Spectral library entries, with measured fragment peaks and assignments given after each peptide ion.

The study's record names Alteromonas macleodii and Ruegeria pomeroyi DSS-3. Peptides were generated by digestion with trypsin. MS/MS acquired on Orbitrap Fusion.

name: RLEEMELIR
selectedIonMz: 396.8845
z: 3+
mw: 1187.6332
mz;RA %;annotation
156.113;7;
157.108;7;y1-H2O
158.092;12;y1-NH3
159.092;4;
172.115;9;
173.130;6;
175.119;71;y1
183.149;6;
191.084;4;
197.129;6;
199.180;9;
201.123;7;
215.139;14;internal LE-CO
217.137;21;
225.171;9;
235.143;6;
242.197;7;a2
243.133;10;internal LE
246.181;7;
253.166;6;b2-NH3
255.108;11;
261.090;5;internal EM
270.192;18;b2
271.175;17;y2-NH3
272.135;12;
272.174;7;
288.203;37;y2
357.223;4;
361.219;13;
371.239;17;a3
381.223;4;b3-H2O
382.206;5;b3-NH3
385.218;9;
399.235;47;b3
401.287;68;y3
409.245;7;
442.277;6;
462.246;9;
474.304;11;
483.256;6;
500.282;43;a4
510.266;6;b4-H2O
511.253;6;b4-NH3
512.319;27;y4-H2O
528.277;100;b4
530.331;58;y4
535.297;6;
545.340;17;
546.343;29;
548.281;4;
550.284;13;
553.309;8;
575.329;10;
585.329;5;
631.322;14;a5
659.317;23;b5
659.426;7;
661.374;8;y5
662.363;25;
663.309;10;
664.311;10;
679.324;5;
760.364;7;a6
788.358;10;b6
Estimated probability: 99%